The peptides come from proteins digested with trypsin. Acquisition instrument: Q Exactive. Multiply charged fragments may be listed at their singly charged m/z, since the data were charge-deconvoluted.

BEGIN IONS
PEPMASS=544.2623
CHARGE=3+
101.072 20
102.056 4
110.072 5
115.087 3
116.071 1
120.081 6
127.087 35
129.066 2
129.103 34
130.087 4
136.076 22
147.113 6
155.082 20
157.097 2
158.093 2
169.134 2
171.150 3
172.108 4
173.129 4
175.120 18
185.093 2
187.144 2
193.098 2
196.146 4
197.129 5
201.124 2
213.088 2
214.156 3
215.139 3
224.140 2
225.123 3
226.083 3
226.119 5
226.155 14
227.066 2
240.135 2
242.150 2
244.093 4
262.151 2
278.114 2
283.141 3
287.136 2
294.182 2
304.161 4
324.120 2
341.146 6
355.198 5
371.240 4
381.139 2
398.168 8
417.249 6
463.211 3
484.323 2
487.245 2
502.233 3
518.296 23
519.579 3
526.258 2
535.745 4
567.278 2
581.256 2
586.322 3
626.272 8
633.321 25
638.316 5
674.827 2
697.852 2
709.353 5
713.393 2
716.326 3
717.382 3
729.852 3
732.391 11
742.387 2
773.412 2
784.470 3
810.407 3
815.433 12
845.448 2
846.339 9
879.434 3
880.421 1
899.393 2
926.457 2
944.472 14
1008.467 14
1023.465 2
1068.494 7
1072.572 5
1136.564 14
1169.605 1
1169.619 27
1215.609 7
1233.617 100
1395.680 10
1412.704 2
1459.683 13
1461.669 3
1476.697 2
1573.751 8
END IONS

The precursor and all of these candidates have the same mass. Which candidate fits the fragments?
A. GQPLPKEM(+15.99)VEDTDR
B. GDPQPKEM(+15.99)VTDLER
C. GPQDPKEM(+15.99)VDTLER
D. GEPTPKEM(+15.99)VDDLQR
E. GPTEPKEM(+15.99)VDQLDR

The answer is GPQDPKEM(+15.99)VDTLER, option C. b and y ions with a match: 4 for A, 13 for B, 17 for C, 2 for D and 4 for E.

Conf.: 99%
Fragment annotation: 175.120 y1 | 304.161 y2 | 417.249 y3 | 518.296 y4 | 633.321 y5 | 732.391 y6 | 879.434 y7 | 1008.467 y8 | 1136.564 y9 | 1233.617 y10 | 674.827 y11++ | 1476.697 y12 | 1573.751 y13 | 155.082 b2 | 283.141 b3 | 398.168 b4 | 899.393 b8 | 158.093 y1-NH3 | 287.136 y2-NH3 | 815.433 y7-CH4SO | 944.472 y8-CH4SO | 1072.572 y9-CH4SO | 1169.619 y10-CH4SO | 1215.609 y10-H2O | 1412.704 y12-CH4SO | 1459.683 y12-NH3 | 729.852 y12-H2O++ | 381.139 b4-NH3 | 127.087 a2 | 185.093 int DP-CO | 187.144 int TL-CO | 197.129 int TL-H2O | 213.088 int DP | 215.139 int TL | 226.119 int PQ | 226.155 int PK | 244.093 int QD | 341.146 int PQD | 355.198 int PKE | 502.233 int PKEM(+15.99) | 716.326 int PKEM(+15.99)VD | 101.072 Q immonium | 102.056 E immonium